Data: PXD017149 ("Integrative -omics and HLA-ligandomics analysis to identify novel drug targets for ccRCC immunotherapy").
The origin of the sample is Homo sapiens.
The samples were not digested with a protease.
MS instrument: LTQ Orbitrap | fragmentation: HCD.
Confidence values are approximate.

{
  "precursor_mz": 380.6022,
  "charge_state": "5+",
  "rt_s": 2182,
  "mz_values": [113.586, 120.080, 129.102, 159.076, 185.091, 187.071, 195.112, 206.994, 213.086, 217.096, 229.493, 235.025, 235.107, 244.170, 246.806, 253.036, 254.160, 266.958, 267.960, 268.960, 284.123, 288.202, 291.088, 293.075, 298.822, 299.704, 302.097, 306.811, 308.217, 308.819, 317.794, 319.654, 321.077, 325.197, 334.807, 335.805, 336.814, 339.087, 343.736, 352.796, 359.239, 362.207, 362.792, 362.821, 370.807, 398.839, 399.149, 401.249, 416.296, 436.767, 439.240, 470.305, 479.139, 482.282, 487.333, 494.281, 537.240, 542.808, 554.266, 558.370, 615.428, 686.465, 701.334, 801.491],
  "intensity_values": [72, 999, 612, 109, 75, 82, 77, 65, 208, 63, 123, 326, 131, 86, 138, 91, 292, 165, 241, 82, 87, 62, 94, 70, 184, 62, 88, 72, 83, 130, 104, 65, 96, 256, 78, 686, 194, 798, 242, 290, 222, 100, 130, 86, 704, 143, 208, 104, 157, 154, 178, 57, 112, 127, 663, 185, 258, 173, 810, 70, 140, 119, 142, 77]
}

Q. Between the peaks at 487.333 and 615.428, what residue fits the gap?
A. Spacing 128.095 -> lysine (K), residue mass 128.095.

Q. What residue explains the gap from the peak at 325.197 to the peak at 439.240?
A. The spacing of 114.043 matches asparagine (N), whose residue mass is 114.043.

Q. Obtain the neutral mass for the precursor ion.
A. 1897.975 Da, found by subtracting 1.00728 from the m/z and multiplying the difference by 5.

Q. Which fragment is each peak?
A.
416.296 y3 +LRK
487.333 y4 +A
244.170 y4++
615.428 y5 +K
308.217 y5++
686.465 y6 +A
343.736 y6++
229.493 y6+++
801.491 y7 +D
401.249 y7++
436.767 y8++ +A
494.281 y9++ +D
542.808 y10++ +P
362.207 y10+++
254.160 b2 +RP
325.197 b3 +A
439.240 b4 +N
554.266 b5 +D
701.334 b6 +F
129.102 y1-H2O
470.305 y4-NH3
299.704 y5-NH3++
537.240 b5-NH3
159.076 int. DA-CO
185.091 int. PD-CO
187.071 int. DA
213.086 int. PD
284.123 int. PDA
302.097 int. DAD
399.149 int. PDAD
120.080 immonium F

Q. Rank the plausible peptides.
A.
1) RPANDFNPDADAKALRK (prob. 0.99)

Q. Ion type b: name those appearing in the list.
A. b2, b3, b4, b5 and b6.

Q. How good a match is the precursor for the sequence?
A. Error in ppm: -0.7 (calculated m/z 380.6024).

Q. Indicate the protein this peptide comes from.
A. Annexin A6 (ANXA6, P08133), residues 358 to 374.